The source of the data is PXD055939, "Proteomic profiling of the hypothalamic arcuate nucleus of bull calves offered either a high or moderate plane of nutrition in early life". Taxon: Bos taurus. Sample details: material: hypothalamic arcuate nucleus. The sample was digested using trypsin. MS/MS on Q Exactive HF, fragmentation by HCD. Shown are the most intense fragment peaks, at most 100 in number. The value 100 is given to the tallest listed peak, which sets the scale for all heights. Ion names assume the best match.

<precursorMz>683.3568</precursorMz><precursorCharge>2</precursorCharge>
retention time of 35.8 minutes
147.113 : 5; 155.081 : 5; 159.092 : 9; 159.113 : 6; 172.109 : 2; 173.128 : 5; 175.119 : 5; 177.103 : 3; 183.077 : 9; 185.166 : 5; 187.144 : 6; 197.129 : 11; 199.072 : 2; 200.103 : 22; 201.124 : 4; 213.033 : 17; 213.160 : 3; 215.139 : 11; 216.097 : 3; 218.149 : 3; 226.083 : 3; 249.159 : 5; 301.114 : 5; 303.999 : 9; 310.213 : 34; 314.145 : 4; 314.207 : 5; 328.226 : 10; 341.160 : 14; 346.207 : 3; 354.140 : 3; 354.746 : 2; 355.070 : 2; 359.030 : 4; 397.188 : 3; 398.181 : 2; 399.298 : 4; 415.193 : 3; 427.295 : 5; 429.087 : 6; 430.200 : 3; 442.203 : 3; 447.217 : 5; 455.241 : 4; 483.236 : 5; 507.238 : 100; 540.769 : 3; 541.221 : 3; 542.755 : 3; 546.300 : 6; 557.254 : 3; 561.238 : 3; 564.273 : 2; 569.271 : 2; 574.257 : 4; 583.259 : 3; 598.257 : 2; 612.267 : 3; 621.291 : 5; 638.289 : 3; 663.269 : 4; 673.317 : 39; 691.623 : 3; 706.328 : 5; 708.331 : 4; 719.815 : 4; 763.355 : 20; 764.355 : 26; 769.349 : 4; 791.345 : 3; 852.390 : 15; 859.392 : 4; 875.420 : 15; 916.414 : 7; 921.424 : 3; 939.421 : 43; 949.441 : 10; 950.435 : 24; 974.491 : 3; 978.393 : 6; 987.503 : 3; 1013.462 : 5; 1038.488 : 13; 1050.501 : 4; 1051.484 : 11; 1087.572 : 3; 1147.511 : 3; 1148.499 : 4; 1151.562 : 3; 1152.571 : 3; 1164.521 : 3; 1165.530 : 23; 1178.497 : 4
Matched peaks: 147.113 [y1], 218.149 [y2], 346.207 [y4], 564.273 [y6], 621.291 [y7], 708.331 [y8], 852.390 [y10], 939.421 [y11], 1038.488 [y12], 1151.562 [y13], 215.139 [b2], 328.226 [b3], 427.295 [b4], 201.124 [y2-NH3], 875.420 [y11-CH4SO], 921.424 [y11-H2O], 974.491 [y12-CH4SO], 1087.572 [y13-CH4SO], 197.129 [b2-H2O], 310.213 [b3-H2O], 187.144 [a2], 399.298 [a4], 216.097 [internal SGA], 314.207 [internal TLV], 1152.571 [y13 13C]
What it could be:
1. ITLVSSGSGAM(ox)GAAK (99%)
Mods: oxidation on M11 | Formula: C56H100N16O21S | Calculated monoisotopic mass: 1364.6970 Da | Precursor error: +1.5 ppm | Intensity explained: 29% | Bond coverage: 10 of 14 | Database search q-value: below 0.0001 | Source protein: Flotillin-1 (FLOT1, Q08DN8) | Position in protein: 378-392 | Taxon: Bos taurus | Observed mass: 1364.699 Da
Likely also present: AQNTWGC(cam)GNSLR/2 at m/z 682.31, with 175.119 [y1], 200.103 [b2], 314.145 [b3], 415.193 [b4], 546.300 [y5], 706.328 [y6], 763.355 [y7], 1164.521 [y10]